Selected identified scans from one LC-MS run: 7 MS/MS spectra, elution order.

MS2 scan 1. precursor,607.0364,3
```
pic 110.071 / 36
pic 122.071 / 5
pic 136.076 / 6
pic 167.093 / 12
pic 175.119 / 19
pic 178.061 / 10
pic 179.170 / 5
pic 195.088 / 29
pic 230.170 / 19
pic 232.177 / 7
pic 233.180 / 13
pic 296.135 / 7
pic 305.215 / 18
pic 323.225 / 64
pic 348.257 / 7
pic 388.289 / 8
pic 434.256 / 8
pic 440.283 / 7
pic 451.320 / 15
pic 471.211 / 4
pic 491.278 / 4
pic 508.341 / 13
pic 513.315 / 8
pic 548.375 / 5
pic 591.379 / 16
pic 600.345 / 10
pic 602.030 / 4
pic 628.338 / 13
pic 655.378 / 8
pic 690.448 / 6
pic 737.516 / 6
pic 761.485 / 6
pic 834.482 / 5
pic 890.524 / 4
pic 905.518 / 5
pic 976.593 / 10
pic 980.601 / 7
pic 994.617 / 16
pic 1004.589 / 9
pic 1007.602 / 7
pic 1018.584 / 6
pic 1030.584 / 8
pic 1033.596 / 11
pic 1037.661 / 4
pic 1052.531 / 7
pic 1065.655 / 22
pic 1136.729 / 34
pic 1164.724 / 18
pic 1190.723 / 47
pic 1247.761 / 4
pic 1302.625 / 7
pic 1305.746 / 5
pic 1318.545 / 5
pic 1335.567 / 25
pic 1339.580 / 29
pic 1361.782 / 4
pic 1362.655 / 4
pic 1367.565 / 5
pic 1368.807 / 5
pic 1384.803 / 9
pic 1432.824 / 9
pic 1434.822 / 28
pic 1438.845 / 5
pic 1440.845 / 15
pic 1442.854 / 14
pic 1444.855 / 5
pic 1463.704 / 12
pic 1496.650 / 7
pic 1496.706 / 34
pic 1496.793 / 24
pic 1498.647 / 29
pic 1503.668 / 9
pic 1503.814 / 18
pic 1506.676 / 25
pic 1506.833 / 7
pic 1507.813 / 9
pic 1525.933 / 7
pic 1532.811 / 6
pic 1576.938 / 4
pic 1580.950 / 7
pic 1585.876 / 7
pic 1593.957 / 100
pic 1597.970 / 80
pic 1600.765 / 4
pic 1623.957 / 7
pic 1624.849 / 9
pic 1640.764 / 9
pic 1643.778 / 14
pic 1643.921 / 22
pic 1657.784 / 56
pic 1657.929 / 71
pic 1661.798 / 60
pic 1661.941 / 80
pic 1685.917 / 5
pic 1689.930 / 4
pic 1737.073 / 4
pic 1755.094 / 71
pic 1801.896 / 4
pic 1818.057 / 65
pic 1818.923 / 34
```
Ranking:
1) [+304.2071]-K[+304.2071]QEAVM[+15.9949]GK[+304.2071]	90%
Matched intensity: 12%
Backbone bonds with an ion: 6 of 7
Protein's organism: Rattus norvegicus
Fragment matches:
305.215,cleaved tag
451.320,y1
508.341,y2
591.379,y3-CH4SO
655.378,y3
690.448,y4-CH4SO
737.516,b1
761.485,y5-CH4SO
890.524,y6-CH4SO
994.617,b3
1018.584,y7-CH4SO
1037.661,a4
1065.655,b4
1136.729,a5
1164.724,b5
1247.761,b6-CH4SO

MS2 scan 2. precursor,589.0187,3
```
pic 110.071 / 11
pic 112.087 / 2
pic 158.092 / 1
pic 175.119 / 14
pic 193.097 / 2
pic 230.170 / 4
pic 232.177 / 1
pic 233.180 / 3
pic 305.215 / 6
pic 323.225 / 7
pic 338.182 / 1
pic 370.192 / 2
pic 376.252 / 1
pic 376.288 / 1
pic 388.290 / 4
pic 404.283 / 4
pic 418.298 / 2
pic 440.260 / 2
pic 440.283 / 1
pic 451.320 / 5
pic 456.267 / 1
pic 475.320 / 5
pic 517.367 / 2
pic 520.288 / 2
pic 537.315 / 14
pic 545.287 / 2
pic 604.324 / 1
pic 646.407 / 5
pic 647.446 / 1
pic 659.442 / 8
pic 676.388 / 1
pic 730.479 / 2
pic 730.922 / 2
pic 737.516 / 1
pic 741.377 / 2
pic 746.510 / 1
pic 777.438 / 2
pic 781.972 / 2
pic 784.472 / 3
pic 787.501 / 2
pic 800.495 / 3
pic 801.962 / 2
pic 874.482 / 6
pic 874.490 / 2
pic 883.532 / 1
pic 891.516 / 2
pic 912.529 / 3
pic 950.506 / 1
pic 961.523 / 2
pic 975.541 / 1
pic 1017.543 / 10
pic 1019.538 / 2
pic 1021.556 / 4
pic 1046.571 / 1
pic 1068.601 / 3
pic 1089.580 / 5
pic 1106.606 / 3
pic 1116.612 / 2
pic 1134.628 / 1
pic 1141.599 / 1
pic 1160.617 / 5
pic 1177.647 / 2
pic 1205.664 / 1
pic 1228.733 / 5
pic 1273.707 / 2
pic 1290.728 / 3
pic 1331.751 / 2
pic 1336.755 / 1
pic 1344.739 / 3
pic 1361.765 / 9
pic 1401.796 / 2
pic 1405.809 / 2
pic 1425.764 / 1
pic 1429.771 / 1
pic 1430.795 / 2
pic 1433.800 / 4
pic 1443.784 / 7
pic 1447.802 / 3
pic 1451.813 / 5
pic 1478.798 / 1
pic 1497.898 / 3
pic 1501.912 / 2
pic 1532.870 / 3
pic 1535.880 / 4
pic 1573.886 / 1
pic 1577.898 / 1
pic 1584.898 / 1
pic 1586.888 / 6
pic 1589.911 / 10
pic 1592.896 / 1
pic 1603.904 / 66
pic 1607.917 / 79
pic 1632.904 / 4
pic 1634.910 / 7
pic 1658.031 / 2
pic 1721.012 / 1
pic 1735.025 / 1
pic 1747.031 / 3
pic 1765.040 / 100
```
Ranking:
1) [+304.2071]-VALAAGSPTRPPPAR	99%
Matched intensity: 38%
Backbone bonds with an ion: 10 of 14
Protein's organism: Rattus norvegicus
Fragment matches:
112.087,Imm-R-NH3
158.092,y1-NH3
175.119,y1
305.215,cleaved tag
376.288,a1
404.283,b1
440.260,y4
475.320,b2
520.288,y5-NH3
537.315,y5
659.442,b4
676.388,y6-NH3
730.479,b5
777.438,y7-NH3
787.501,b6
874.490,y8-NH3
891.516,y8
961.523,y9-NH3
1089.580,y11-NH3
1106.606,y11
1160.617,y12-NH3
1177.647,y12
1228.733,b10
1273.707,y13-NH3
1290.728,y13
1344.739,y14-NH3
1361.765,y14
1405.809,b12-NH3
1765.040,parent

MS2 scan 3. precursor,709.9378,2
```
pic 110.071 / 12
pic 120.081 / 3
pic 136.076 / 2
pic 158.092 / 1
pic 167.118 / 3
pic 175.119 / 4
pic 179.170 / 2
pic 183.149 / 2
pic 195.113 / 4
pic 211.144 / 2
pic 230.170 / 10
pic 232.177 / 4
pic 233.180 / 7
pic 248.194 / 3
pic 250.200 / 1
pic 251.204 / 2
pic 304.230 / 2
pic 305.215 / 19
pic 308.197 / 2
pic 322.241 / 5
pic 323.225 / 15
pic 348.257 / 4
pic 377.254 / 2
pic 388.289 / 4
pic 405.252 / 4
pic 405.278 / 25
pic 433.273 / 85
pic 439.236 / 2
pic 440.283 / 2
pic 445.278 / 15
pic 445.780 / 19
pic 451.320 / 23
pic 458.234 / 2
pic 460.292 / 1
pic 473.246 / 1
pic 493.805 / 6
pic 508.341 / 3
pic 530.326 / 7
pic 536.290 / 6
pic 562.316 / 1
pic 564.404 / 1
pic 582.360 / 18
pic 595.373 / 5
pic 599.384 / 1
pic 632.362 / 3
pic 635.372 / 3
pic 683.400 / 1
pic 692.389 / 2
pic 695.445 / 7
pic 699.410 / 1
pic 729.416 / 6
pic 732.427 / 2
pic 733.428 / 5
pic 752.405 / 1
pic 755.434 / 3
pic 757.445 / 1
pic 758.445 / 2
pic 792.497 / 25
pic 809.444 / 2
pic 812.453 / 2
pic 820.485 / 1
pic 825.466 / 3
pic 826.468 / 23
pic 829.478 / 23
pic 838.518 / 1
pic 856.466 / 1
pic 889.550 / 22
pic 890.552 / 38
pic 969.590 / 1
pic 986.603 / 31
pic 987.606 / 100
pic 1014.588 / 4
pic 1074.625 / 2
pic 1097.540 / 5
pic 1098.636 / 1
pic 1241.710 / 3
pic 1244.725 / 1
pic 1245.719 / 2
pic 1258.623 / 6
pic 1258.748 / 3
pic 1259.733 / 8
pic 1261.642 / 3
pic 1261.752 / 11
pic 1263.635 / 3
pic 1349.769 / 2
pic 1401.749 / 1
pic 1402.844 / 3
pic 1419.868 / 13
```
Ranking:
1) [+304.2071]-QPPPLMK[+304.2071]	99%
Matched intensity: 41%
Backbone bonds with an ion: 6 of 6
Protein's organism: Rattus norvegicus
Fragment matches:
305.215,cleaved tag
308.197,int(PPL)
405.252,int(PPPL)
405.278,a1
433.273,b1
439.236,int(PPLM)
445.278,y5²⁺
451.320,y1
493.805,y6²⁺
530.326,b2
536.290,int(PPPLM)
582.360,y2
599.384,a3
695.445,y3
792.497,y4
820.485,b5-NH3
889.550,y5
986.603,y6

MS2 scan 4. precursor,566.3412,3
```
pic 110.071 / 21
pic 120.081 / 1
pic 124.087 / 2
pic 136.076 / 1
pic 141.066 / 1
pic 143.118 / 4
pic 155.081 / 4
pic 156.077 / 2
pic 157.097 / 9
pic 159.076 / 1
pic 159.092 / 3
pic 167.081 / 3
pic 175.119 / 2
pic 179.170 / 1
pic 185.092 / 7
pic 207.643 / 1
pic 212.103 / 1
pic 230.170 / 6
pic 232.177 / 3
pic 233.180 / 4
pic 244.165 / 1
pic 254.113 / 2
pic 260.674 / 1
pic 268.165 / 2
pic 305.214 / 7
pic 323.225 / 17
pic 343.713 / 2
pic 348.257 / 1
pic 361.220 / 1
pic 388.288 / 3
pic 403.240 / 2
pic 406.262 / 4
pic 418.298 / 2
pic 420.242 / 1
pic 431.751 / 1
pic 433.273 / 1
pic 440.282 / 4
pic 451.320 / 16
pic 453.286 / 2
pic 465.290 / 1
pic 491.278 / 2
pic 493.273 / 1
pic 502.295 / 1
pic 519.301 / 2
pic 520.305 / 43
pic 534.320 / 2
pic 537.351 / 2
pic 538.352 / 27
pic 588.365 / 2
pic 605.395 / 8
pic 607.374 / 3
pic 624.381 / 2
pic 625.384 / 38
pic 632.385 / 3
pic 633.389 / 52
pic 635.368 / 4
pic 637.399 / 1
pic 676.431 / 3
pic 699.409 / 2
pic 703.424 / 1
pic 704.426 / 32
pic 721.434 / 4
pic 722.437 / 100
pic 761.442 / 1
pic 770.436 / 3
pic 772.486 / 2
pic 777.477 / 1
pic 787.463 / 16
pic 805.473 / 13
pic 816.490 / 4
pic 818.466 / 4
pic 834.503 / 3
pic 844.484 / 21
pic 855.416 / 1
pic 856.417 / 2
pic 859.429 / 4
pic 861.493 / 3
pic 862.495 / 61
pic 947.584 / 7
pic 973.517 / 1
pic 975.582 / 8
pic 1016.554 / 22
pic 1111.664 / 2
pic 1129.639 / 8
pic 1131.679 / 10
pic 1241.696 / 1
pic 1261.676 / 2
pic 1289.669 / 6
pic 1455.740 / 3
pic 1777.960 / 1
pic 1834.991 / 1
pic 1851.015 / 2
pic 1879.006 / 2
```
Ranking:
1) [+304.2071]-TNLATGIPSSK[+304.2071]	99%
Matched intensity: 70%
Backbone bonds with an ion: 10 of 10
Protein's organism: Rattus norvegicus
Fragment matches:
141.066,int(TG-H2O)
157.097,int(PS-CO)
159.076,int(TG)
167.081,int(PS-H2O)
185.092,int(PS)
260.674,y2-H2O²⁺
268.165,int(GIP)
305.214,cleaved tag
406.262,b1
451.320,y1
502.295,b2-H2O
520.305,b2
538.352,y2
605.395,a3
607.374,y3-H2O
625.384,y3
633.389,b3
676.431,a4
704.426,b4
722.437,y4
777.477,a5
787.463,b5-H2O
805.473,b5
834.503,a6
844.484,b6-H2O
862.495,b6
947.584,a7
975.582,b7

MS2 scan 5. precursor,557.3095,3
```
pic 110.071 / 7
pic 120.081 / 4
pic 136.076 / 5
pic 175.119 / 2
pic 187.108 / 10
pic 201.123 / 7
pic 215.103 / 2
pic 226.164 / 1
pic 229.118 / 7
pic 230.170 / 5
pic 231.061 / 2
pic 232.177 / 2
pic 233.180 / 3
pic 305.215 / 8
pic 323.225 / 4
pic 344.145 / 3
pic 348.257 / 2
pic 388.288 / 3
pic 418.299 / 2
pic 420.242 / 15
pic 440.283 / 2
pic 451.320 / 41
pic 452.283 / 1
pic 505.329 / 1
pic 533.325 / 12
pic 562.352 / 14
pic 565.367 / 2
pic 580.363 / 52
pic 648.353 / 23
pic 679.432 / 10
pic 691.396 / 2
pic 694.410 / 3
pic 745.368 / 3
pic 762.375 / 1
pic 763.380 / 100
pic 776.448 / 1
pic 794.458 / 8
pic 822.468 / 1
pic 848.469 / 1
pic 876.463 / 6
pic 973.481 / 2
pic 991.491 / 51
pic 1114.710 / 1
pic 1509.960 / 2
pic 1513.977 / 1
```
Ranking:
1) [+304.2071]-DLDDLDVEK[+304.2071]	99%
Matched intensity: 87%
Backbone bonds with an ion: 8 of 8
Protein's organism: Rattus norvegicus
Fragment matches:
187.108,int(DV-CO)
201.123,int(LD-CO)
215.103,int(DV)
226.164,y1²⁺
229.118,int(LD)
231.061,int(DD)
305.215,cleaved tag
344.145,int(LDD)
420.242,b1
451.320,y1
505.329,a2
533.325,b2
562.352,y2-H2O
580.363,y2
648.353,b3
679.432,y3
745.368,b4-H2O
763.380,b4
776.448,y4-H2O
794.458,y4
848.469,a5
876.463,b5
973.481,b6-H2O
991.491,b6

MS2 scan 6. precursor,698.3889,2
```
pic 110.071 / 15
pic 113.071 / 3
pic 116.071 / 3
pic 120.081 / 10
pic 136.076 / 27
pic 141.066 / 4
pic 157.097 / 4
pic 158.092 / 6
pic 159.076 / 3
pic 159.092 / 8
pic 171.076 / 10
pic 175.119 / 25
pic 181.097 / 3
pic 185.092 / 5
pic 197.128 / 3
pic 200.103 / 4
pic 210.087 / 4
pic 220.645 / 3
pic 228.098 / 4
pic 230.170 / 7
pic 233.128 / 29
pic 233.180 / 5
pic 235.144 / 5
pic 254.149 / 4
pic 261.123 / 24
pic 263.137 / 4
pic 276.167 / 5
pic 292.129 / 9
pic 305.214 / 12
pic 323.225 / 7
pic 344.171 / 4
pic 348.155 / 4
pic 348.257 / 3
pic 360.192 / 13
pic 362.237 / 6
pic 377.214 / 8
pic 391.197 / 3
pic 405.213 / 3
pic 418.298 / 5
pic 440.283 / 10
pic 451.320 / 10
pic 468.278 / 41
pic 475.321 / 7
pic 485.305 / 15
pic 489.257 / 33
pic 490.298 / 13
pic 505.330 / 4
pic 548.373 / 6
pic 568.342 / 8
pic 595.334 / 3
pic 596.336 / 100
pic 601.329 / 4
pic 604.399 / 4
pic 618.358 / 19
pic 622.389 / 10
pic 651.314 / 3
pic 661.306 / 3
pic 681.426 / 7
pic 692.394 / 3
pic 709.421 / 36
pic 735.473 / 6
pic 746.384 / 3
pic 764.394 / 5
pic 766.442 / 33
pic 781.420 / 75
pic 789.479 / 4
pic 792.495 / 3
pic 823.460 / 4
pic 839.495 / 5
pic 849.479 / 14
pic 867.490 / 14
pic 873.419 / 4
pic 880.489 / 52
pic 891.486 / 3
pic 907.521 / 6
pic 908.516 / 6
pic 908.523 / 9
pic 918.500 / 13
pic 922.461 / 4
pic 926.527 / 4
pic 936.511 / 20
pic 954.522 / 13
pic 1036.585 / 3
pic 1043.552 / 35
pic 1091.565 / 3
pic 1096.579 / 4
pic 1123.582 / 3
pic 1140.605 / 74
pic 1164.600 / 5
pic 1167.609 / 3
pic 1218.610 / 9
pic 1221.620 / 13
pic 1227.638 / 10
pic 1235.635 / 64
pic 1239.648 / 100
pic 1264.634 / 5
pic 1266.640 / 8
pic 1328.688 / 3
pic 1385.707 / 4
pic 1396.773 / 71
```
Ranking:
1) [+304.2071]-GIFLGDQWR	90%
Matched intensity: 10%
Backbone bonds with an ion: 7 of 8
Protein's organism: Rattus norvegicus
Fragment matches:
120.081,Imm-F
158.092,y1-NH3
159.092,Imm-W
175.119,y1
305.214,cleaved tag
344.171,y2-NH3
362.237,b1
475.321,b2
489.257,y3
622.389,b3
661.306,y5
735.473,b4
792.495,b5
907.521,b6

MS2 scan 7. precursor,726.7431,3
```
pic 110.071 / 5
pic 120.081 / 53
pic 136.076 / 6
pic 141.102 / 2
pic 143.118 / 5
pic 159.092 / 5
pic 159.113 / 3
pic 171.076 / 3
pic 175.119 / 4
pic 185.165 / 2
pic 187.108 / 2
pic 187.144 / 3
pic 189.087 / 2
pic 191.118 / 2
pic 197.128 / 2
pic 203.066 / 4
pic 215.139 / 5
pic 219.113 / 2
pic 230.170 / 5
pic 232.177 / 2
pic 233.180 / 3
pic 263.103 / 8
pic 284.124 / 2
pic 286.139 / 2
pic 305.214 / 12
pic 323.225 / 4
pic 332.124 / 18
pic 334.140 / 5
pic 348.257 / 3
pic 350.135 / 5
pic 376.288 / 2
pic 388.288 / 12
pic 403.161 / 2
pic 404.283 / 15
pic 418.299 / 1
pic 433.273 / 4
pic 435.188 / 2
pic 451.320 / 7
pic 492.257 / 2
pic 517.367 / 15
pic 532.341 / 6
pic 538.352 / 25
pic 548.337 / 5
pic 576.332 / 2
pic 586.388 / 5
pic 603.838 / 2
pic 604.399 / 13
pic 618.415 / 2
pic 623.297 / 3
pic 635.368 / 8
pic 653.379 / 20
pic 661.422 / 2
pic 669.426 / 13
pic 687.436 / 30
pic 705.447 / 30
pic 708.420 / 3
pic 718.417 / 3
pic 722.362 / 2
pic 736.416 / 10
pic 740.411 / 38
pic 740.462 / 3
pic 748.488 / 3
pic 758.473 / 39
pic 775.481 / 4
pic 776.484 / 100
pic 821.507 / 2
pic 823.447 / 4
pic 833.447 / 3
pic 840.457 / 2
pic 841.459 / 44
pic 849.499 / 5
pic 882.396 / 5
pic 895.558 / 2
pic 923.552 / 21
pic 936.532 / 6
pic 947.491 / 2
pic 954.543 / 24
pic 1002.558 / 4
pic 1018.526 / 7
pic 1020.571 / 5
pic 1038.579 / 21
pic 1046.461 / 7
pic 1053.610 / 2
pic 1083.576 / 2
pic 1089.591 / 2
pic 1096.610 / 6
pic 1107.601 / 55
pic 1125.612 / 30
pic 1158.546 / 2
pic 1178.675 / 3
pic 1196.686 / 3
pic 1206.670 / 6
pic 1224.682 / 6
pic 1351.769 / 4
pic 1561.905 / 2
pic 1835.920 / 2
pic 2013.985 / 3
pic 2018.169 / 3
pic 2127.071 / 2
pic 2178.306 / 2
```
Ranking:
1) [+304.2071]-VLSTAFDSVLTSDK[+304.2071]S	99%
Matched intensity: 79%
Backbone bonds with an ion: 13 of 14
Protein's organism: Rattus norvegicus
Fragment matches:
120.081,Imm-F
159.113,int(SV-CO)
171.076,int(ST-H2O)
187.108,int(SV)
187.144,int(LT-CO)
189.087,int(ST)
191.118,int(AF-CO)
197.128,int(LT-H2O)
203.066,int(DS)
215.139,int(LT)
219.113,int(AF)
263.103,int(FD)
305.214,cleaved tag
332.124,int(FDS-H2O)
334.140,int(AFD)
350.135,int(FDS)
376.288,a1
404.283,b1
435.188,int(TAFD)
517.367,b2
538.352,y2
548.337,int(DK[+304.2071])
586.388,b3-H2O
604.399,b3
635.368,y3-H2O
653.379,y3
687.436,b4-H2O
705.447,b4
736.416,int(TSDK[+304.2071])
740.411,y4
748.488,a5
758.473,b5-H2O
776.484,b5
823.447,y5-H2O
841.459,y5
895.558,a6
923.552,b6
936.532,y6-H2O
954.543,y6
1020.571,b7-H2O
1038.579,b7
1053.610,y7
1107.601,b8-H2O
1125.612,b8
1196.686,a9
1206.670,b9-H2O
1224.682,b9
Probably mixed in: [+304.2071]-QVWDNALYC[+57.0215]VMGPYR/3 at m/z 726.03, with y1 175.119, y4 492.257, b2 532.341, y5 623.297, b3 718.417, y6 722.362, b4 833.447, y7 882.396, b5 947.491, b6 1018.526, y9 1158.546

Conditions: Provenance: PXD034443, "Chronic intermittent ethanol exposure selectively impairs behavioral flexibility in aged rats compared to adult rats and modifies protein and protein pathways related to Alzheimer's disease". The sample was taken from Rattus norvegicus. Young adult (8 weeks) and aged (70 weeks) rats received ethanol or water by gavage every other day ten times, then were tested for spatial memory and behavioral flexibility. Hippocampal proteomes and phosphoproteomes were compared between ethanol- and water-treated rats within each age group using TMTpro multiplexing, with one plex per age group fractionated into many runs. The sample: material: hippocampus; time: aged (70 weeks old at start); tmt mix: ethanol gavage and water gavage rats; fraction: 12. Protease used: trypsin. For these measurements the instrument was Q Exactive HF.